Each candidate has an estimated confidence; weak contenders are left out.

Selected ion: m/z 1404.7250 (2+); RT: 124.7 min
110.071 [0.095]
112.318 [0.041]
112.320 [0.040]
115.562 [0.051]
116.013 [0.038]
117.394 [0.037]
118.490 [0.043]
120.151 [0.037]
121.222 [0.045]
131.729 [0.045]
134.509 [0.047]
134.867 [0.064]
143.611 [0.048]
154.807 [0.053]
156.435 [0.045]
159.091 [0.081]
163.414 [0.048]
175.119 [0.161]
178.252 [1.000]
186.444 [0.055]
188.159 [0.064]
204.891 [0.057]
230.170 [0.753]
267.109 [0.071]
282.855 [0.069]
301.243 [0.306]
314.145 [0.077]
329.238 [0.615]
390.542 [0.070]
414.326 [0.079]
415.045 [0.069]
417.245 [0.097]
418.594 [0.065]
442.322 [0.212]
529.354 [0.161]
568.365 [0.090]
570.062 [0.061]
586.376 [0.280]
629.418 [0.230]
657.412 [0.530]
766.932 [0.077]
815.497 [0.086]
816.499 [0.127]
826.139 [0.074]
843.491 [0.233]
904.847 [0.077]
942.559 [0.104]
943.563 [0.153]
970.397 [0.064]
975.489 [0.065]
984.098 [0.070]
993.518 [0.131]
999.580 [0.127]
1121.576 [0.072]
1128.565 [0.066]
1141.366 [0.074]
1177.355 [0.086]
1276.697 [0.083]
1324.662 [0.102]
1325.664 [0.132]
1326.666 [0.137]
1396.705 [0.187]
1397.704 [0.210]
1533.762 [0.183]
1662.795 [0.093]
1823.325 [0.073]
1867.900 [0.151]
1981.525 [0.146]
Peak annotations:
- 175.119: y1+ +R
- 417.245: y3+ +LE
- 1662.795: y14+
- 329.238: b1+ +(tmt)-V
- 442.322: b2+ +L
- 529.354: b3+ +S
- 586.376: b4+ +G
- 657.412: b5+ +A
- 843.491: b6+ +W
- 942.559: b7+ +V
- 999.580: b8+ +G
- 975.489: y8-H2O+
- 568.365: b4-H2O+
- 301.243: a1+
- 414.326: a2+
- 629.418: a5+
- 815.497: a6+
- 267.109: internal-EH
- 110.071: Imm-H
- 159.091: Imm-W
- 230.170: intact tag
Candidate: (tmt)-VLSGAWVGFEHAGFQGQ(deam)QYVLER
Confidence: low, 40%
Competing matches: (tmt)-VLSGAWVGFEHAGFQGQQ(deam)YVLER - very low, 35%; (tmt)-VLSGAWVGFEHAGFQ(deam)GQQYVLER - very low, 20%
Source protein: Beta-crystallin A4 (CRYBA4, P11842) | Organism: Bos taurus | Measured neutral mass: 2807.435 Da

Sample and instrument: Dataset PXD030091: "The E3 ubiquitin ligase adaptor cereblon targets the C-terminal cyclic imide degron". Species in the dataset: Homo sapiens and Bos taurus. Sample details: material: eye lens; extract: tryptic peptides, high-pH reversed-phase fraction; fraction: 4. Enzyme: trypsin. Run on Orbitrap Fusion Lumos, fragmented with HCD.